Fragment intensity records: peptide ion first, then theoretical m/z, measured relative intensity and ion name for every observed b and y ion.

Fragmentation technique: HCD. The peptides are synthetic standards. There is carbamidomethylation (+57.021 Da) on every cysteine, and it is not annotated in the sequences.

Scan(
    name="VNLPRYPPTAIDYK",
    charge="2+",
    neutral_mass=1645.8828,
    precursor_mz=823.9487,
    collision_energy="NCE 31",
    ms2=[(147.113, 37, "y1"), (214.119, 40, "b2"), (310.176, 100, "y2"), (327.203, 10, "b3"), (420.740, 3, "b7 2+"), (425.203, 33, "y3"), (519.790, 2, "b9 2+"), (538.287, 12, "y4"), (555.309, 11, "b10 2+"), (580.357, 11, "b5"), (609.324, 3, "y5"), (660.851, 13, "y11 2+"), (717.393, 12, "y12 2+"), (743.420, 19, "b6"), (774.414, 2, "y13 2+"), (807.425, 4, "y7"), (840.473, 3, "b7"), (904.477, 16, "y8"), (1038.573, 7, "b9"), (1067.541, 3, "y9"), (1109.610, 31, "b10"), (1222.694, 23, "b11"), (1320.695, 14, "y11"), (1337.721, 91, "b12"), (1500.785, 11, "b13")]
)

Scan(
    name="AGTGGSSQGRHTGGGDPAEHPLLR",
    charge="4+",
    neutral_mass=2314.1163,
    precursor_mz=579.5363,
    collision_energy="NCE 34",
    ms2=[(129.066, 10, "b2"), (175.119, 12, "y1"), (230.114, 9, "b3"), (249.674, 8, "y4 2+"), (287.135, 2, "b4"), (288.203, 5, "y2"), (318.203, 16, "y5 2+"), (344.156, 2, "b5"), (382.724, 3, "y6 2+"), (401.287, 4, "y3"), (418.243, 6, "y7 2+"), (466.769, 100, "y8 2+"), (486.248, 2, "y14 3+"), (498.340, 91, "y4"), (498.734, 2, "b11 2+"), (557.289, 12, "y16 3+"), (599.975, 3, "y17 3+"), (609.815, 6, "y12 2+"), (628.986, 6, "y18 3+"), (635.399, 26, "y5"), (657.996, 7, "y19 3+"), (660.339, 3, "y13 2+"), (677.003, 9, "y20 3+"), (692.303, 24, "b16 2+"), (696.011, 29, "y21 3+"), (728.868, 3, "y14 2+"), (729.693, 5, "y22 3+"), (748.700, 2, "y23 3+"), (764.441, 10, "y6"), (776.348, 3, "b18 2+"), (835.478, 10, "y7"), (840.870, 9, "b19 2+"), (899.459, 3, "y17 2+"), (932.531, 23, "y8")]
)

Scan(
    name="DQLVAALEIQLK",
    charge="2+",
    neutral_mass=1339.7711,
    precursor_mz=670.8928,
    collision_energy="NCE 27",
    ms2=[(147.113, 3, "y1"), (244.093, 83, "b2"), (260.197, 3, "y2"), (357.177, 72, "b3"), (388.255, 6, "y3"), (456.245, 18, "b4"), (492.808, 1, "y9 2+"), (501.340, 9, "y4"), (527.282, 7, "b5"), (549.350, 1, "y10 2+"), (598.320, 5, "b6"), (630.382, 14, "y5"), (711.404, 2, "b7"), (743.466, 19, "y6"), (814.503, 35, "y7"), (840.446, 2, "b8"), (885.540, 100, "y8"), (953.530, 1, "b9"), (984.609, 50, "y9"), (1081.589, 1, "b10"), (1097.693, 25, "y10"), (1194.673, 1, "b11")]
)

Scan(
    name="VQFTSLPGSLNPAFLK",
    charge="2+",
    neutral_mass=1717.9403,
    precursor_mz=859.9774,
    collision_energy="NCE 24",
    ms2=[(147.113, 1, "y1"), (228.134, 21, "b2"), (260.197, 2, "y2"), (375.203, 7, "b3"), (407.265, 1, "y3"), (476.250, 5, "b4"), (478.302, 1, "y4"), (522.298, 3, "y10 2+"), (563.282, 3, "b5"), (575.355, 6, "y5"), (578.840, 1, "y11 2+"), (622.356, 1, "y12 2+"), (672.880, 1, "y13 2+"), (676.366, 14, "b6"), (689.398, 3, "y6"), (746.414, 3, "y14 2+"), (773.419, 1, "b7"), (802.482, 2, "y7"), (810.443, 1, "y15 2+"), (830.441, 1, "b8"), (889.514, 1, "y8"), (917.473, 1, "b9"), (946.536, 3, "y9"), (1030.557, 1, "b10"), (1043.588, 100, "y10"), (1144.600, 1, "b11"), (1156.672, 8, "y11"), (1243.704, 8, "y12"), (1312.690, 1, "b13"), (1344.752, 7, "y13"), (1459.758, 1, "b14"), (1491.821, 9, "y14"), (1572.842, 1, "b15")]
)

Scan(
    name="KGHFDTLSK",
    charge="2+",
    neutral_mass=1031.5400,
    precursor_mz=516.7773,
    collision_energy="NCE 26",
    ms2=[(147.113, 70, "y1"), (186.124, 22, "b2"), (234.145, 79, "y2"), (323.183, 9, "b3"), (424.219, 100, "y7 2+"), (443.725, 11, "b8 2+"), (448.277, 55, "y4"), (452.730, 74, "y8 2+"), (563.304, 24, "y5"), (585.278, 28, "b5"), (710.372, 52, "y6"), (799.410, 42, "b7"), (847.431, 29, "y7"), (886.442, 53, "b8"), (904.452, 95, "y8")]
)

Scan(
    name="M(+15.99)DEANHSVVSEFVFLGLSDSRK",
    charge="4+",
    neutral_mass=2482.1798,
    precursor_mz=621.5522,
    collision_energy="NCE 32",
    ms2=[(147.113, 15, "y1"), (169.096, 3, "y4 3+"), (263.070, 7, "b2"), (381.709, 7, "y7 2+"), (390.246, 19, "y3"), (401.145, 7, "b7 2+"), (438.251, 14, "y8 2+"), (505.273, 13, "y4"), (511.785, 11, "y9 2+"), (561.319, 7, "y10 2+"), (592.305, 38, "y5"), (608.251, 15, "b11 2+"), (681.785, 14, "b12 2+"), (699.375, 13, "y12 2+"), (705.389, 19, "y6"), (742.891, 10, "y13 2+"), (762.410, 100, "y7"), (792.425, 10, "y14 2+"), (875.495, 34, "y8"), (900.352, 7, "b8"), (999.420, 8, "b9"), (1022.563, 23, "y9"), (1215.495, 10, "b11")]
)

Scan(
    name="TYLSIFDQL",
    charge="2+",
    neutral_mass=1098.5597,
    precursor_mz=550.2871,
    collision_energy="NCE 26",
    ms2=[(132.102, 100, "y1"), (260.160, 28, "y2"), (265.118, 53, "b2"), (375.187, 17, "y3"), (378.202, 19, "b3"), (465.234, 14, "b4"), (522.256, 30, "y4"), (835.456, 22, "y7")]
)

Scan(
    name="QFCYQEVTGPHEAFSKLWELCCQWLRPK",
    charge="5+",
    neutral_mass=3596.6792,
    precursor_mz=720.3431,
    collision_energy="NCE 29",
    ms2=[(147.113, 38, "y1"), (244.166, 55, "y2"), (276.134, 56, "b2"), (400.267, 49, "y3"), (436.165, 12, "b3"), (494.263, 17, "y7 2+"), (513.351, 80, "y4"), (574.279, 16, "y8 2+"), (606.316, 12, "y13 3+"), (630.821, 37, "y9 2+"), (635.327, 17, "y14 3+"), (695.342, 65, "y10 2+"), (708.029, 15, "y16 3+"), (788.382, 92, "y11 2+"), (829.080, 21, "y19 3+"), (844.924, 47, "y12 2+"), (848.088, 36, "y20 3+"), (881.770, 100, "y21 3+"), (914.793, 27, "y22 3+"), (952.487, 47, "y14 2+"), (957.807, 73, "y23 3+"), (987.519, 35, "y7"), (1000.493, 23, "y24 3+"), (1061.540, 19, "y16 2+")]
)